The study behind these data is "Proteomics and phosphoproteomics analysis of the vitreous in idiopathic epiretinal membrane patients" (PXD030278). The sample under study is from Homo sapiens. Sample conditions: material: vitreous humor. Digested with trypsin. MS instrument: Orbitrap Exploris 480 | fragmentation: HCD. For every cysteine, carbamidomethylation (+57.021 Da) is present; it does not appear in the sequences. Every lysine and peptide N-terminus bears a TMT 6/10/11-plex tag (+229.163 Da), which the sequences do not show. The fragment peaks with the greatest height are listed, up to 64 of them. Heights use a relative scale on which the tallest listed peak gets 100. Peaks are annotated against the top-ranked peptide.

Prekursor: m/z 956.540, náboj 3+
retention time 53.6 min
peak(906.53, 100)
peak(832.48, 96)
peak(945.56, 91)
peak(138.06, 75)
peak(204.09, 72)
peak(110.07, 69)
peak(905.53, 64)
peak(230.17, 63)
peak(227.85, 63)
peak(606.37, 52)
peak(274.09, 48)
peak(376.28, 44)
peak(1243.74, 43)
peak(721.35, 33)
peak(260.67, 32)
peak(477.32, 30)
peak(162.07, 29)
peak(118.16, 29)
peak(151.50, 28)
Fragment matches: 832.48 b6+, 945.56 b7+, 110.07 Imm-H, 905.53 y5+, 230.17 tag ion, 606.37 y3+, 376.28 y1+, 477.32 y2+
Sequence: GLVGFEIPSIPTSAQHVWLETK
How sure: 0.90
Bond coverage: 6 of 21 | From protein: C3 and PZP-like alpha-2-macroglobulin domain-containing protein 8 (CPAMD8, Q8IZJ3) | Location: 403-424